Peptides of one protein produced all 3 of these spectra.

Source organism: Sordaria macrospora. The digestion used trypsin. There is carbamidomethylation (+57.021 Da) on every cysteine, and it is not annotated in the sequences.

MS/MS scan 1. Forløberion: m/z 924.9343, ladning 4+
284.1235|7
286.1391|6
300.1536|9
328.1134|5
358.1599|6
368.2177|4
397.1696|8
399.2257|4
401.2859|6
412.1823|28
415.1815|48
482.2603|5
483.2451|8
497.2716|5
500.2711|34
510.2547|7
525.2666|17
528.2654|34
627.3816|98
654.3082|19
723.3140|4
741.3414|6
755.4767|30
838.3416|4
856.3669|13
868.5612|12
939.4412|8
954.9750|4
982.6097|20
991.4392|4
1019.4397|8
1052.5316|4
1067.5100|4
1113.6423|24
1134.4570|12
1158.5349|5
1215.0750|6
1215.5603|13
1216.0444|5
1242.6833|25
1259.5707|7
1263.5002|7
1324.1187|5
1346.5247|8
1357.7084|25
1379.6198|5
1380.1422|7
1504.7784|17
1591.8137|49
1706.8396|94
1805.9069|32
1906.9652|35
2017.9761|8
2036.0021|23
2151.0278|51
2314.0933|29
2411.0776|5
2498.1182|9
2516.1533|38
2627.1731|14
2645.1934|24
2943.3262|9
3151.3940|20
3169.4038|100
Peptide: GLEDIPEGQIESN(+0.98)YDETVDSFDEMNLKPELLR
Posterior probability: 95%
Interpreted peaks: {"284.1235": "internal-PEG", "300.1536": "b3", "358.1599": "internal-LED", "397.1696": "b4-H2O", "401.2859": "y3", "412.1823": "internal-PEGQ", "415.1815": "b4", "500.2711": "a5", "510.2547": "b5-H2O", "525.2666": "internal-PEGQI", "528.2654": "b5", "627.3816": "y5", "654.3082": "internal-PEGQIE", "755.4767": "y6", "868.5612": "y7", "939.4412": "b9", "982.6097": "y8", "1052.5316": "b10", "1067.5100": "y18-NH3++", "1113.6423": "y9", "1242.6833": "y10", "1357.7084": "y11", "1504.7784": "y12", "1591.8137": "y13", "1706.8396": "y14", "1805.9069": "y15", "1906.9652": "y16", "2017.9761": "y17-H2O", "2036.0021": "y17", "2151.0278": "y18", "2314.0933": "y19", "2498.1182": "y21-H2O", "2516.1533": "y21", "2627.1731": "y22-H2O", "2645.1934": "y22", "2943.3262": "y25"}

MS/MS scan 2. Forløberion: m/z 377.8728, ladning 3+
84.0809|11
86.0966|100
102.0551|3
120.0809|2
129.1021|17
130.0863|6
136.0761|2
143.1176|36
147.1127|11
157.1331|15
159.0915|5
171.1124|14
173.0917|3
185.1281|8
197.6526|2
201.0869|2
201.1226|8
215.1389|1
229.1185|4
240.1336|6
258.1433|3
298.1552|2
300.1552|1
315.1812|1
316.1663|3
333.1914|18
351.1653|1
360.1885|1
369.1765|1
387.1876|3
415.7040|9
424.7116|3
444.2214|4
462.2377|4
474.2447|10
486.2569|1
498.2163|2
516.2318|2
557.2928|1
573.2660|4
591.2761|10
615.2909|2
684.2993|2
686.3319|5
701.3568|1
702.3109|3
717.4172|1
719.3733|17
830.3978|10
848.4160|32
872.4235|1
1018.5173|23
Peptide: IAVEKEEWK
Posterior probability: 99%
Interpreted peaks: {"84.0809": "imm(K-NH3)", "86.0966": "imm(L/I)", "102.0551": "imm(E)", "129.1021": "y1-H2O", "130.0863": "y1-NH3", "143.1176": "internal-AV-CO", "147.1127": "y1", "157.1331": "a2", "159.0915": "imm(W)", "171.1124": "internal-AV", "185.1281": "b2", "201.1226": "internal-VE-CO", "229.1185": "internal-VE", "240.1336": "internal-EK-H2O", "258.1433": "internal-EK", "300.1552": "internal-AVE", "315.1812": "y2-H2O", "316.1663": "y2-NH3", "333.1914": "y2", "360.1885": "y5++", "369.1765": "internal-EKE-H2O", "387.1876": "internal-EKE", "415.7040": "y6-H2O++", "424.7116": "y6++", "444.2214": "y3-H2O", "462.2377": "y3", "474.2447": "y7++", "486.2569": "internal-VEKE", "516.2318": "internal-EKEE", "573.2660": "y4-H2O", "591.2761": "y4", "701.3568": "y5-H2O", "719.3733": "y5", "830.3978": "y6-H2O", "848.4160": "y6", "1018.5173": "y8"}

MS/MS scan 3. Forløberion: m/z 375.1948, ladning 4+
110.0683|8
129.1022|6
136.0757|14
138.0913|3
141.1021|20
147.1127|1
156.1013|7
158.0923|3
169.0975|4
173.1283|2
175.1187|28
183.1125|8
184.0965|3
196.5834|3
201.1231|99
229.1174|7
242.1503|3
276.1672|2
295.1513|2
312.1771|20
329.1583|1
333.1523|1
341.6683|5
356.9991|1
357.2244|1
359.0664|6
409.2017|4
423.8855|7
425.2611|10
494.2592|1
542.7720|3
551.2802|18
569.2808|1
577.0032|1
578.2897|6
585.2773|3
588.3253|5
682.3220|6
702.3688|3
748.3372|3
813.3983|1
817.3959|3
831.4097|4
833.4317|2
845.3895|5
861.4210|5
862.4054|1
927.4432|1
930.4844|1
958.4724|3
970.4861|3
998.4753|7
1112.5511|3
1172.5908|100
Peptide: DLPANRENYIHR
Posterior probability: 99%
Interpreted peaks: {"136.0757": "imm(Y)", "141.1021": "internal-PA-CO", "158.0923": "y1-NH3", "169.0975": "internal-PA", "175.1187": "y1", "201.1231": "a2", "229.1174": "b2", "295.1513": "y2-NH3", "312.1771": "y2", "423.8855": "y10+++", "425.2611": "y3", "494.2592": "y7++", "542.7720": "y8-NH3++", "551.2802": "y8++", "578.2897": "y9-NH3++", "585.2773": "b10-NH3++", "588.3253": "y4", "682.3220": "internal-PANREN", "702.3688": "y5", "813.3983": "y6-H2O", "831.4097": "y6", "970.4861": "y7-NH3", "1172.5908": "y9"}

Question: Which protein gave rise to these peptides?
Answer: ATP-dependent RNA helicase eIF4A (SMACR_00367, A0A8S8ZRD4).

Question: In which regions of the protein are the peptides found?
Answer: GLEDIPEGQIESNYDETVDSFDEMNLKPELLR (6-37), IAVEKEEWK (242-250), DLPANRENYIHR (339-350).

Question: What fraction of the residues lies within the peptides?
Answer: The peptides cover 53 of the 397 residues, i.e. 13%.